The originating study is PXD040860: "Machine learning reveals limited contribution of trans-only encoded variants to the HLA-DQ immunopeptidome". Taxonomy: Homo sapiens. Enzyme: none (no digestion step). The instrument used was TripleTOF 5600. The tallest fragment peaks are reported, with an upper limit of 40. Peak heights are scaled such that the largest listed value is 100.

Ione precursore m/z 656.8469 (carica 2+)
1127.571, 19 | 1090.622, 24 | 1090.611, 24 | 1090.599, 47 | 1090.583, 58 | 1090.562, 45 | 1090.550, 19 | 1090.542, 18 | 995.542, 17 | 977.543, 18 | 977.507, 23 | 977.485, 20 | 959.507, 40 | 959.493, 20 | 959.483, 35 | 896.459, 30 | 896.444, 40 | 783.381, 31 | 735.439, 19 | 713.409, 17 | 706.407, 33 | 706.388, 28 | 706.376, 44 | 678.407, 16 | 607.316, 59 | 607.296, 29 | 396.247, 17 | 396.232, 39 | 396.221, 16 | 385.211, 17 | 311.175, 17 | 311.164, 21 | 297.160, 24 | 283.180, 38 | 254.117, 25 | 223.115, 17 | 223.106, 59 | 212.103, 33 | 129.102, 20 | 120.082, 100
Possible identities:
  GPGVPAAGVPSSLFG (90%)
Modifications: none
Precursor error: -2.3 ppm
Bond coverage: 6 of 14
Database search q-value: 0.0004
From protein: Arf-GAP domain and FG repeat-containing protein 2 (AGFG2, O95081)
Protein's organism: Homo sapiens
Neutral mass: 1311.679 Da
Stretches of unproven order: G1-G3, P5-G8, P10-S12, F14-G15
Peaks accounted for:
* 223.106 = y2
* 706.376 = y7
* 212.103 = b3
* 311.175 = b4
* 607.316 = b8
* 706.388 = b9
* 977.507 = b12
* 1090.583 = b13
* 959.493 = b12-H2O
* 385.211 = internal PSSL
* 396.221 = internal PAAGV
* 120.082 = Imm-F